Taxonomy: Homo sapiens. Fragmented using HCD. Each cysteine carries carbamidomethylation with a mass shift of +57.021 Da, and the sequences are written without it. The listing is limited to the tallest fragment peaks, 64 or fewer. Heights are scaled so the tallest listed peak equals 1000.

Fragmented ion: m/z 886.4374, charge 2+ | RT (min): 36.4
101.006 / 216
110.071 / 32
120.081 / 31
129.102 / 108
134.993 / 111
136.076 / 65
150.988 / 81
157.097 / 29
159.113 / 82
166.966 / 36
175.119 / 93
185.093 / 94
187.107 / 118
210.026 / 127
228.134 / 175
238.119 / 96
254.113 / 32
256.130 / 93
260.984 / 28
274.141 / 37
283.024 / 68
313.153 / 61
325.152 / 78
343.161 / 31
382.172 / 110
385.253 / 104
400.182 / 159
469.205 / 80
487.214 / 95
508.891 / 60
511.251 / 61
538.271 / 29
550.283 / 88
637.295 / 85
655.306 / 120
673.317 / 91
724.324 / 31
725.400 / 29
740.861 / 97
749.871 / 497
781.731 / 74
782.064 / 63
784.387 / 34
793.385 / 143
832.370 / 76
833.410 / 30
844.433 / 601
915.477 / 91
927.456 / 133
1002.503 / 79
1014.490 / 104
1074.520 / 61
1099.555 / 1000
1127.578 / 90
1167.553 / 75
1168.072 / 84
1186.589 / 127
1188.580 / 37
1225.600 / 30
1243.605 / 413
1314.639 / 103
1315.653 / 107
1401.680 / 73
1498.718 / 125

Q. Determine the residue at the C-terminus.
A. Arginine [R].

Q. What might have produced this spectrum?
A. {"SVSPSAGSPSAPGSSMPIR": "99%"}

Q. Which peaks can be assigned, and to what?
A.
157.097 → int. SP-CO
159.113 → a2
175.119 → y1
185.093 → int. SP
187.107 → b2
256.130 → b3-H2O
274.141 → b3
313.153 → int. PSAG
343.161 → int. SPSA
385.253 → y3
400.182 → int. PSAGS
511.251 → b6-H2O
550.283 → y11++
655.306 → b8-H2O
673.317 → b8
740.861 → y16-H2O++
749.871 → y16++
784.387 → y17-H2O++
793.385 → y17++
844.433 → y8
915.477 → y9
1002.503 → y10
1099.555 → y11
1186.589 → y12
1225.600 → y13-H2O
1243.605 → y13
1314.639 → y14
1315.653 → y14 isotope
1401.680 → y15
1498.718 → y16

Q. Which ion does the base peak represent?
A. At m/z 1099.555: y11, corresponding to the last 11 residues (PSAPGSSMPIR), charge 1+.